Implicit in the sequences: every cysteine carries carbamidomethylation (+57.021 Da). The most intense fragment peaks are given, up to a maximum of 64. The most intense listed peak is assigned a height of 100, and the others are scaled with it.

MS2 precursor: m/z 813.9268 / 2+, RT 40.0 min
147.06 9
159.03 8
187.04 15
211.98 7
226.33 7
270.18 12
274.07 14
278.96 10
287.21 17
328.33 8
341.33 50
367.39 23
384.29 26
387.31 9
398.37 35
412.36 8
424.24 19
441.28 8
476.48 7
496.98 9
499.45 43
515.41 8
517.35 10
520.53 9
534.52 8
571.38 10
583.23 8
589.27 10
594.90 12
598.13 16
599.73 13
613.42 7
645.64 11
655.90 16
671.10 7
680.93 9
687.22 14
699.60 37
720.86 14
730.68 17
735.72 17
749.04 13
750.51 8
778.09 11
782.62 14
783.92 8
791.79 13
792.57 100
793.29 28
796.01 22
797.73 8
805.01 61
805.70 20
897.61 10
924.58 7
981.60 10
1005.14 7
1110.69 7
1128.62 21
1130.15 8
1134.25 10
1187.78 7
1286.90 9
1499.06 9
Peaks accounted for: none made
Match: not identified
Precursor neutral mass: 1625.839 Da

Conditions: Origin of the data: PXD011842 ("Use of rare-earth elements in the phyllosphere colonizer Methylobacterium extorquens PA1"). Sample from Methylorubrum extorquens PA1. Sample conditions: strain: PA1; material: bacterial cells. The protein sample was treated with trypsin for digestion. Mass spectrometer Orbitrap Fusion, fragmentation HCD. Fragment tolerance: 0.5 m/z.